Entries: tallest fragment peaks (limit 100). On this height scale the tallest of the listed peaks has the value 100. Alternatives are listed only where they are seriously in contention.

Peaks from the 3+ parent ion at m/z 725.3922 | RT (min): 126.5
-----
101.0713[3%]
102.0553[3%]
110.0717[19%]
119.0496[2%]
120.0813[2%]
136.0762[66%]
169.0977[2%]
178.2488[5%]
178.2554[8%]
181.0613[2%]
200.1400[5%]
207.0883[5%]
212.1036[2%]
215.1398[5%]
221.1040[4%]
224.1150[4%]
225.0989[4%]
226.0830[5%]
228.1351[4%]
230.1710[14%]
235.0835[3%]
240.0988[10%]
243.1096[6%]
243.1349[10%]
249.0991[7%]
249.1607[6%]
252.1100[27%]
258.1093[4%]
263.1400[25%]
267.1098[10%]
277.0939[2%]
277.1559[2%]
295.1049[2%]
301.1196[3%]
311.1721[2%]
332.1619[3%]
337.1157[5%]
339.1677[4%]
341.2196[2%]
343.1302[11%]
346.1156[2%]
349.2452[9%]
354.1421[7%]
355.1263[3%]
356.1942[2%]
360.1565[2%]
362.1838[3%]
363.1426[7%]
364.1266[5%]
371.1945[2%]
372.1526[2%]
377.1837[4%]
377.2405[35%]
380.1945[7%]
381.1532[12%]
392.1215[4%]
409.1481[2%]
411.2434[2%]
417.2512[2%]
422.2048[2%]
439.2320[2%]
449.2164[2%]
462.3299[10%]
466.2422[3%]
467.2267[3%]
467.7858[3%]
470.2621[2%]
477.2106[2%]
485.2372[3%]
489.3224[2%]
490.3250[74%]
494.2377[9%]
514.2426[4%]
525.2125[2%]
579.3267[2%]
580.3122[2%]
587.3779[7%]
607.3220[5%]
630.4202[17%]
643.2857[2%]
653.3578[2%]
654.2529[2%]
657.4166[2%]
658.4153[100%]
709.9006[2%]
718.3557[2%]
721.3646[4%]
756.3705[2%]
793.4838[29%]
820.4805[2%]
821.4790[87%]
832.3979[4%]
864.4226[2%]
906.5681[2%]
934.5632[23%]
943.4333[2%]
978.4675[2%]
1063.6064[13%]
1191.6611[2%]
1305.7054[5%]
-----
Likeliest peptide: (tmt)-FLPAYLEQNILEHNPF, probability 99%
PTMs: a TMT 6/10/11-plex tag on the N-terminus
Monoisotopic mass: 2173.1411 Da
Organism: Desulfitobacterium hafniense
Observed mass: 2173.155 Da
Termini: one end was not made by the enzyme
Stretches of unproven order: P15-F16
Ion assignments:
imm. Q: 101.0713
imm. E: 102.0553
imm. H: 110.0717
imm. F: 120.0813
imm. Y: 136.0762
internal PA: 169.0977
internal NI-CO: 200.1400
internal NP: 212.1036
internal LE-CO: 215.1398
internal HN-CO: 224.1150
internal NI: 228.1351
intact tag: 230.1710
internal EQ-H2O: 240.0988
internal QN: 243.1096
internal LE: 243.1349
internal EH-H2O: 249.0991
internal YL-CO: 249.1607
internal HN: 252.1100
internal EQ: 258.1093
y2: 263.1400
internal EH: 267.1098
internal YL: 277.1559
internal PAY: 332.1619
internal NIL: 341.2196
a1: 349.2452
internal EQN-H2O: 354.1421
internal QNI: 356.1942
y3-NH3: 360.1565
internal LEH-H2O: 362.1838
internal EHN-H2O: 363.1426
internal LEQ: 371.1945
internal EQN: 372.1526
y3: 377.1837
b1: 377.2405
internal LEH: 380.1945
internal EHN: 381.1532
a2: 462.3299
internal NILE: 470.2621
internal LEQN: 485.2372
b2: 490.3250
internal LEHN: 494.2377
y4: 514.2426
b3: 587.3779
a4: 630.4202
y5: 643.2857
b4: 658.4153
y6: 756.3705
a5: 793.4838
b5: 821.4790
a6: 906.5681
b6: 934.5632
b7: 1063.6064
b8: 1191.6611
b9: 1305.7054

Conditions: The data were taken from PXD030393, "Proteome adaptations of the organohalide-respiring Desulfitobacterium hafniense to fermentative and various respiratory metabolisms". The sample was prepared from Desulfitobacterium hafniense DCB-2. Experimental condition: strain: DCB-2; material: cells; extract: OFF-Gel peptide fraction; fraction: 02. The peptides result from digestion with trypsin. Mass spectrometer Orbitrap Fusion Lumos, fragmentation HCD.